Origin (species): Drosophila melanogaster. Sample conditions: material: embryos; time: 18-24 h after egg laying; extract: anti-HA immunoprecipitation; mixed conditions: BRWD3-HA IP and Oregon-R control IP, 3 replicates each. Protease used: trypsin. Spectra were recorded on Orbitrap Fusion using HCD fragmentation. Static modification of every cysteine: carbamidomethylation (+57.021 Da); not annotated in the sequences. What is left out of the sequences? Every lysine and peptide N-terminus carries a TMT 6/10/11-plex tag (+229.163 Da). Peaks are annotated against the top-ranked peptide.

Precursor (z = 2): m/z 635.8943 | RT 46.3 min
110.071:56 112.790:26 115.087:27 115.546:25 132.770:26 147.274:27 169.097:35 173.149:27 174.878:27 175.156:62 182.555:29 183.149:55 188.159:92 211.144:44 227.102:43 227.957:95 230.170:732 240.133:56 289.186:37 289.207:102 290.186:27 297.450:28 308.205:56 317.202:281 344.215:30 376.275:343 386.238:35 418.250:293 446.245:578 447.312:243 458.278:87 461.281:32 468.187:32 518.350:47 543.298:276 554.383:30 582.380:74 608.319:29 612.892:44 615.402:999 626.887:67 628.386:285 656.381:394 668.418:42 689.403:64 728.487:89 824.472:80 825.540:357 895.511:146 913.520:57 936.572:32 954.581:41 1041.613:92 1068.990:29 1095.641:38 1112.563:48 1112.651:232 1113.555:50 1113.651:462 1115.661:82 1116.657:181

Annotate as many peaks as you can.
376.275 -> y1, 447.312 -> y2, 518.350 -> y3, 615.402 -> y4, 308.205 -> y4^2, 728.487 -> y5, 825.540 -> y6, 954.581 -> y7, 317.202 -> b1, 446.245 -> b2, 543.298 -> b3, 656.381 -> b4, 824.472 -> b6, 895.511 -> b7, 936.572 -> y7-18, 289.207 -> a1, 418.250 -> a2, 628.386 -> a4, 626.887 -> p-18^2, 169.097 -> internal PA, 183.149 -> internal PL-28, 211.144 -> internal PL, 227.102 -> internal EP, 240.133 -> internal PAA, 230.170 -> cleaved tag

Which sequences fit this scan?
SEPLPAAK
Certainty: very strong, 99%
Alternatives: none close